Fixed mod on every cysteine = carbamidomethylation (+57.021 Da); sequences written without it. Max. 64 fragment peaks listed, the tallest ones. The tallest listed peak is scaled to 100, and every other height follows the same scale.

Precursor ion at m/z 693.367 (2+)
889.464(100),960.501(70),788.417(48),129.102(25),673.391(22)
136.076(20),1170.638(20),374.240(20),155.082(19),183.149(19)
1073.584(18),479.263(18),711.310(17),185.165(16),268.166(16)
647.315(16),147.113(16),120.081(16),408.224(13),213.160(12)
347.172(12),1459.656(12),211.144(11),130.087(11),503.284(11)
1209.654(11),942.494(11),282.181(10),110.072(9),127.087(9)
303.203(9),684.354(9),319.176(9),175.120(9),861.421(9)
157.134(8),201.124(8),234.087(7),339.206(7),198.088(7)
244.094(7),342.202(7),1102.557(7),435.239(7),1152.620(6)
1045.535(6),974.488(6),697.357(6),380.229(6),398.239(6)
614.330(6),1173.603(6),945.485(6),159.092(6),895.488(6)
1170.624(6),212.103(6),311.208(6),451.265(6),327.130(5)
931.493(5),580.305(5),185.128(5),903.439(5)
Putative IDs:
1) GTGPLATN(deam)GIEAGVK [99%]
Modifications: deamidation on N8
Formula: C59H100N16O22
Calculated mass: 1384.7198 Da
Protein match: Glucose-methanol-choline oxidoreductase N-terminal domain-containing protein (SMACR_06860, A0A8S8Z9Q7)
Location: 347-361
Taxon: Sordaria macrospora
Neutral mass: 1384.719 Da
Residues whose order the peaks leave open: G1-T2, G9-I10, G13-V14
Peak labels:
| m/z | ion |
|---|---|
| 889.464 | y9 |
| 960.501 | y10 |
| 788.417 | y8 |
| 129.102 | y1-H2O |
| 673.391 | y7 |
| 1170.638 | y12 |
| 374.240 | y4 |
| 155.082 | int(GP) |
| 183.149 | int(PL-CO) |
| 1073.584 | y11 |
| 479.263 | b6-H2O |
| 268.166 | int(GPL) |
| 147.113 | y1 |
| 408.224 | b5-H2O |
| 211.144 | int(PL) |
| 130.087 | y1-NH3 |
| 503.284 | y5 |
| 1209.654 | y13-H2O |
| 942.494 | y10-H2O |
| 282.181 | int(PLA) |
| 127.087 | int(GP-CO) |
| 303.203 | y3 |
| 157.134 | int(LA-CO) |
| 339.206 | int(GPLA) |
| 198.088 | b3-H2O |
| 1152.620 | y12-H2O |
| 614.330 | y13++ |
| 580.305 | b7-H2O |
| 185.128 | int(LA) |

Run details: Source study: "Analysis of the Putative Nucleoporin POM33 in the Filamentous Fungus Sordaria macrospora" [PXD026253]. The sample material stems from Sordaria macrospora. Sample details: material: mycelium; medium: biomalt maize medium (BMM), liquid; time: 3 days growth; extract: anti-TagRFP-T pulldown, in-gel tryptic digest. Proteolysis was carried out with trypsin. What were the spectra measured on? Q Exactive HF. Charge deconvolution was applied to those fragments whose charge was readable.